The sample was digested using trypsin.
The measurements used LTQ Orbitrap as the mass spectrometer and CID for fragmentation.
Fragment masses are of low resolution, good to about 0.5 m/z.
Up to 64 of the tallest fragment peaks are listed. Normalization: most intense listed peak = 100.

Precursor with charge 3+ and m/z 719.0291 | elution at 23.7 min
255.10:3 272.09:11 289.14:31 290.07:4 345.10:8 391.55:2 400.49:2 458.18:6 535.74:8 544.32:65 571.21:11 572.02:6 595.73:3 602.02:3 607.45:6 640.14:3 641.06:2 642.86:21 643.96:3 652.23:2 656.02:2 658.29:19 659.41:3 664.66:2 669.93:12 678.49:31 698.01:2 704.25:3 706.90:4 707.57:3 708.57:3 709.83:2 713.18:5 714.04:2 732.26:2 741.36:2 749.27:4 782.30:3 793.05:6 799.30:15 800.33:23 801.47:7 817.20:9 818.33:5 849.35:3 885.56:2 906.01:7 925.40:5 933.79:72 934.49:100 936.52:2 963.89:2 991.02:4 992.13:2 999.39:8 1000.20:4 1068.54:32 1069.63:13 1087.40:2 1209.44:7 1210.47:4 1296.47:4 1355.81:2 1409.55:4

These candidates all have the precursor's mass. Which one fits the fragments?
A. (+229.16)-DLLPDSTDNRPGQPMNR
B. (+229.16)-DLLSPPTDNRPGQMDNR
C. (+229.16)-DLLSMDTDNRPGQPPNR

It is B, (+229.16)-DLLSPPTDNRPGQMDNR. The b and y ions that match come to 15 for A, 18 for B and 12 for C.

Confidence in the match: almost certain, 99%
Fragment matches: y2 (289.14), y7 (817.20), y9 (1087.40), y9 2+ (544.32), y10 2+ (602.02), y11 2+ (652.23), y13 2+ (749.27), y14 2+ (793.05), y15 2+ (849.35), y16 2+ (906.01), b1 (345.10), b2 (458.18), b3 (571.21), b4 (658.29), b8 (1068.54), b10 2+ (669.93), b15 2+ (933.79), b16 2+ (991.02), y2-NH3 (272.09), y7-H2O (799.30), y7-NH3 (800.33), y9-NH3 2+ or y9-H2O 2+ (535.74), precursor-H2O 3+ (713.18), b4 isotope (659.41), y7-NH3 isotope (801.47), y7 isotope (818.33), b8 isotope (1069.63)